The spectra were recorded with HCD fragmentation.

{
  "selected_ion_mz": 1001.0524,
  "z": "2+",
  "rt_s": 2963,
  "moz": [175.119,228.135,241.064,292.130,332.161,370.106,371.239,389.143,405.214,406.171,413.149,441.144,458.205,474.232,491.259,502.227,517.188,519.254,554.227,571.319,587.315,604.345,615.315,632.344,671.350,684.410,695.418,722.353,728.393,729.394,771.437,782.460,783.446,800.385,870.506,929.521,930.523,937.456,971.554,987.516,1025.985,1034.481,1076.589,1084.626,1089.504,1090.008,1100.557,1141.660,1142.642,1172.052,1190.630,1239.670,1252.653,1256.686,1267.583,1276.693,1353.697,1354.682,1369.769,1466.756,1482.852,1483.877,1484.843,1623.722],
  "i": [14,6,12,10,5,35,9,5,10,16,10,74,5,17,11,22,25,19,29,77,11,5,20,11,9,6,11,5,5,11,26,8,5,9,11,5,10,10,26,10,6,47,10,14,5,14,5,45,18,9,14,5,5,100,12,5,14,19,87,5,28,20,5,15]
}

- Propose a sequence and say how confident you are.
  LNAGYILN(+0.98)GLTVSIPGLER (0.99)

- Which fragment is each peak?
  y12 = 1256.686, y13 = 1369.769, y5 = 571.319, y11 = 1141.660, y14 = 1482.852, y9 = 971.554, y7 = 771.437, b5-NH3 = 502.227, b6-NH3 = 615.315, b5 = 519.254, int(NAGY) = 406.171, y1 = 175.119, y8 = 870.506, b6 = 632.344, a5 = 491.259, int(AGYI) = 405.214, int(AGY) = 292.130, b2 = 228.135, y6 = 684.410, a6 = 604.345, y12-NH3 = 1239.670, b7-NH3 = 728.393

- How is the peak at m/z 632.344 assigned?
  The peak at m/z 632.344 belongs to b6, i.e. the first 6 residues (LNAGYI), charge 1+.